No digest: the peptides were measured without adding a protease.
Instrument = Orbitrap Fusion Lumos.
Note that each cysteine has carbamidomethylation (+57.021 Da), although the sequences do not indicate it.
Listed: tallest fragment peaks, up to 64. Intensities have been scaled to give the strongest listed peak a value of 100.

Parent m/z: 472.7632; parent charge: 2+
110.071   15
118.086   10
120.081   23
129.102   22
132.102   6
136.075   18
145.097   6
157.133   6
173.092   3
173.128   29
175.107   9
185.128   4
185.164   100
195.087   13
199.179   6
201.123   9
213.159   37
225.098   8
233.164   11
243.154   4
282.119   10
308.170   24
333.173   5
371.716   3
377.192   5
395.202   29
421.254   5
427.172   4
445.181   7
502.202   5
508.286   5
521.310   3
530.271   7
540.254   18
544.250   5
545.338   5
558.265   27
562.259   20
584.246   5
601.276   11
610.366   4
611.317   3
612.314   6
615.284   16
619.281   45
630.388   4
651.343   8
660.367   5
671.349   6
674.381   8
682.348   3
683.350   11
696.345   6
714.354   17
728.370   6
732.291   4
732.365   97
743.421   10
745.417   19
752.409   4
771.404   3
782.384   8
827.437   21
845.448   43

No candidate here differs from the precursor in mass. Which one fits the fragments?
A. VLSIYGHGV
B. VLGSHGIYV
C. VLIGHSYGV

Best fit: C

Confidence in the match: 0.99
Marked peaks:
  110.071 Imm-H
  118.086 y1+
  136.075 Imm-Y
  175.107 y2+
  185.164 a2+
  195.087 int(GH)
  213.159 b2+
  225.098 int(HS)
  282.119 int(GHS)
  308.170 int(IGH)
  395.202 int(IGHS)
  421.254 int(LIGH)
  445.181 int(GHSY)
  544.250 y5-H2O+
  562.259 y5+
  601.276 y6-H2O+
  619.281 y6+
  714.354 y7-H2O+
  732.365 y7+
  752.409 b7-H2O+
  827.437 b8+
  845.448 y8+